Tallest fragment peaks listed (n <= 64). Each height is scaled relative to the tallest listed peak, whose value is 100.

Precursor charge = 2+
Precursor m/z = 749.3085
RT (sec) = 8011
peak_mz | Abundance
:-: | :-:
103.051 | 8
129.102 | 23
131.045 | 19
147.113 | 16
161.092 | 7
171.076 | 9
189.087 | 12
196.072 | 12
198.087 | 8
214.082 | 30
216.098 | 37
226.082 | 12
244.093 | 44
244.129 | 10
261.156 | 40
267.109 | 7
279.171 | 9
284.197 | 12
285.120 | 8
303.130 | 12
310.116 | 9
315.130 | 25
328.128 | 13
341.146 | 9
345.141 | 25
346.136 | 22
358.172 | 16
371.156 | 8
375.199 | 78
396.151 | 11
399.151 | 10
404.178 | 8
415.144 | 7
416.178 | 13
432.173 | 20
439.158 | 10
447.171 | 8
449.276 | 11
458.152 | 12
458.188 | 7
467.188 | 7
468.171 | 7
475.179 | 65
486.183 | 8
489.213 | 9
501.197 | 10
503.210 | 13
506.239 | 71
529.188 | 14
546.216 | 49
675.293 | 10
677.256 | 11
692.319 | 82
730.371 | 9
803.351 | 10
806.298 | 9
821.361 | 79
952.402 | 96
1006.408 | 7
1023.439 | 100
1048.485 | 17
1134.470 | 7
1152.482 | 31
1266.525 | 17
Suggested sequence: [Carbamyl]-STNEAMEWMNNK
Est. probability: 0.99
Calculated monoisotopic mass: 1496.6024 Da; Error: +0.0 ppm; Backbone bonds with an ion: 11 of 11; Protein match: Heat shock 70 kDa protein 4 (HSPA4, P34932); Taxon: Homo sapiens; Residues the ladder does not order: none
Peak labels:
147.113 y1+
261.156 y2+
375.199 y3+
506.239 y4+
692.319 y5+
821.361 y6+
952.402 y7+
1023.439 y8+
1152.482 y9+
1266.525 y10+
131.045 b1+
346.136 b3+
475.179 b4+
546.216 b5+
677.256 b6+
806.298 b7+
129.102 y1-H2O+
244.129 y2-NH3+
358.172 y3-NH3+
489.213 y4-NH3+
675.293 y5-NH3+
803.351 y6-H2O+
1006.408 y8-NH3+
1134.470 y9-H2O+
214.082 b2-H2O+
328.128 b3-H2O+
458.152 b4-NH3+
529.188 b5-NH3+
103.051 a1+
198.087 internal TN-H2O
216.098 internal TN
226.082 internal NE-H2O
244.093 internal NE
315.130 internal NEA
345.141 internal TNE
416.178 internal TNEA
432.173 internal WMN
447.171 internal MEW

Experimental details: The analysed material came from Homo sapiens. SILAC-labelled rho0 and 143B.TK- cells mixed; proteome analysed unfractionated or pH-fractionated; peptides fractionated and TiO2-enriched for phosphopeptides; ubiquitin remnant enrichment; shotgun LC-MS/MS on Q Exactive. Experimental condition: material: cells; strain: 143B.TK- and its rho0 derivative (mixed); method: SILAC labelling, Q Exactive; silac mix: rho0 cells versus parental 143B.TK- cells. Protease for the digest: trypsin. Acquired with HCD fragmentation.